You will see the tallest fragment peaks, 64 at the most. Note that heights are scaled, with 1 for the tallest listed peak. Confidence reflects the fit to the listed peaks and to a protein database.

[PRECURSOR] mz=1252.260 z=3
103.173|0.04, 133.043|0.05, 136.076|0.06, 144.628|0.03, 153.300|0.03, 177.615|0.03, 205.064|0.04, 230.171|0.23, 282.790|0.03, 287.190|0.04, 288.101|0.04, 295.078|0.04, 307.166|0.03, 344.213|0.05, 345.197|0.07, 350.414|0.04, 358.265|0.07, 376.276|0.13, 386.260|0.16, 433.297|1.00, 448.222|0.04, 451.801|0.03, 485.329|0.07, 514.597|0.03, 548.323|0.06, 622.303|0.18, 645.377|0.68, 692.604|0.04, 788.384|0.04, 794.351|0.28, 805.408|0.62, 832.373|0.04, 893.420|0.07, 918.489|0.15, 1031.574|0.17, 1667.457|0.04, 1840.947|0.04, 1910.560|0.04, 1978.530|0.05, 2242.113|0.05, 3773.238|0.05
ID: (tmt)-NYDGDVQSDSVAQGYGSLGM(ox)M(ox)TSVLIC(cam)PDGK(tmt)
Confidence: highly likely, 90%
Could also be: none close
Share of listed intensity explained: 79%
Bond coverage: 11 of 30
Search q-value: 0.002
Observed mass: 3753.758 Da
Order not shown by the fragments: Y2-D3, G4-D5, Q7-V24
Marked peaks:
imm C(cam)	133.043
imm Y	136.076
internal GM(ox)	205.064
cleaved tag	230.171
internal M(ox)M(ox)	295.078
b1	344.213
y1-H2O	358.265
y1	376.276
y2	433.297
y3	548.323
b3	622.303
y4	645.377
y5-NH3	788.384
b5	794.351
y5	805.408
b6	893.420
y6	918.489
y7	1031.574

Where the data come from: Organism(s): Mus musculus. Recorded for this sample: strain: C57BL/6 background; material: tibialis anterior muscle; health: mixed: healthy and Duchenne muscular dystrophy models; multiplexed genotypes: wild type, mdx, mdx52 (3 mice each); fraction: IEF fraction 02. Proteins were proteolysed with trypsin. Which instrument and fragmentation? Q Exactive and HCD.